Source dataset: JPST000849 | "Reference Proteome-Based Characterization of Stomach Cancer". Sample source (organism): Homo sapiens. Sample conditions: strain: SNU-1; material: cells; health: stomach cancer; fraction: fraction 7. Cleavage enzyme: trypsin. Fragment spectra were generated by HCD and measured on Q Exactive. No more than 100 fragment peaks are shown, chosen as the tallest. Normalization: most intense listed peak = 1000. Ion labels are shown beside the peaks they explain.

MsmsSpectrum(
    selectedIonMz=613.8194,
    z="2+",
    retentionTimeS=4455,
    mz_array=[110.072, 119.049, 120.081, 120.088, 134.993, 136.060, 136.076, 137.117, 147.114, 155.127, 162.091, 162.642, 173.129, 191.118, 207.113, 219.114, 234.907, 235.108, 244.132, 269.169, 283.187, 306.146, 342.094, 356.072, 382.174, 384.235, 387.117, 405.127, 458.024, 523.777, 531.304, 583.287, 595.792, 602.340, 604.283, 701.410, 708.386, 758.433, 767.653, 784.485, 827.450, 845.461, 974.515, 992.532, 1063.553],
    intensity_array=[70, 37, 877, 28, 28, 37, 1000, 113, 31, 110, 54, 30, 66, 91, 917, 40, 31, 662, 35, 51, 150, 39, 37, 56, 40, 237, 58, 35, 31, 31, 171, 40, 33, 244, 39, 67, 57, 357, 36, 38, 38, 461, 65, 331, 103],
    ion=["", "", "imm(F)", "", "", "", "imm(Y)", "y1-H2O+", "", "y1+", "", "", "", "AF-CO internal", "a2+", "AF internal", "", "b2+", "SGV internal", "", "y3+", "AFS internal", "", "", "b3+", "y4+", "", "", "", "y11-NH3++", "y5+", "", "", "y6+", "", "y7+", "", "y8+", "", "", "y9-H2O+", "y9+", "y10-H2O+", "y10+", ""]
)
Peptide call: YAFSGVAFTGAK(+8)
How sure: near certain, 99%
Could also be: -
Modifications: a heavy SILAC label on K12; Formula: C52[13C]6H83N11[15N]2O16; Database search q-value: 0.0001; Order not shown by the fragments: Y1-A2, G10-A11